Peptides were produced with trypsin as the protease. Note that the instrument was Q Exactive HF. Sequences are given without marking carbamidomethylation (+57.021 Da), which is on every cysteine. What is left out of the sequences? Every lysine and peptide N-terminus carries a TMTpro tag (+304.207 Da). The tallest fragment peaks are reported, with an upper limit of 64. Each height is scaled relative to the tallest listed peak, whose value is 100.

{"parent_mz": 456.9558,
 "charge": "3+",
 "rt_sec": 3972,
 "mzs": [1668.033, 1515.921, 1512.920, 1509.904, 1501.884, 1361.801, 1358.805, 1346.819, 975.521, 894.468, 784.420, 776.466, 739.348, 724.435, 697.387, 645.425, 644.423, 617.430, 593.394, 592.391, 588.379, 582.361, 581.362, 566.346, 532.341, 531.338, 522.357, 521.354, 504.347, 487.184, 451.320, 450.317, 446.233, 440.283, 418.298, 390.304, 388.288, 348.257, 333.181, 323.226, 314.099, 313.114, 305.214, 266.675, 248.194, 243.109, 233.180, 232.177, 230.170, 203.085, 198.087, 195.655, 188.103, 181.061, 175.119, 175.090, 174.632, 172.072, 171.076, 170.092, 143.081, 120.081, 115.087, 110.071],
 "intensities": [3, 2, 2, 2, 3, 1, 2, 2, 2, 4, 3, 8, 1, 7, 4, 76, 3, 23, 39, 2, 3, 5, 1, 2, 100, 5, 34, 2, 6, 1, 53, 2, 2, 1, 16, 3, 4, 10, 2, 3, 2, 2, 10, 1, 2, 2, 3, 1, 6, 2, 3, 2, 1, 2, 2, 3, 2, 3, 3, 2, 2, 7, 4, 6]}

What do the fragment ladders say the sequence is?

Converting the precursor at m/z 456.9558 (3+) to neutral mass gives 1367.846 Da.

y ladder, read from the C-terminal end, beginning with water plus a proton (19.018):
y1 451.320: +432.302 = K(+304.21)
y2 522.357: +71.037 = A
y3 593.394: +71.037 = A
y4 724.435: +131.041 = M
Subtracting the last y ion from MH+: 644.42 = an unassigned stretch

b ions read from the N-terminal end; the starting point is a proton (1.007):
b1 418.298: +417.291 = L/I with the terminal +304.21
b2 532.341: +114.043 = N
b3 645.425: +113.084 = L/I
b4 776.466: +131.041 = M
The gap from the last b ion to the whole peptide (MH+, less water) is 574.38, which corresponds to an unassigned stretch

The assignment is LNIMAAK, and calculation gives its mass as 1367.846 Da. Caveat: nothing in these steps tells L from I.

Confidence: near certain
Identified fragments:
115.09: int(AA-CO)
143.08: int(AA)
175.09: int(MA-CO)
203.09: int(MA)
305.21: cleaved tag
390.30: a1
418.30: b1
451.32: y1
504.35: a2
522.36: y2
532.34: b2
593.39: y3
617.43: a3
645.43: b3
724.44: y4
776.47: b4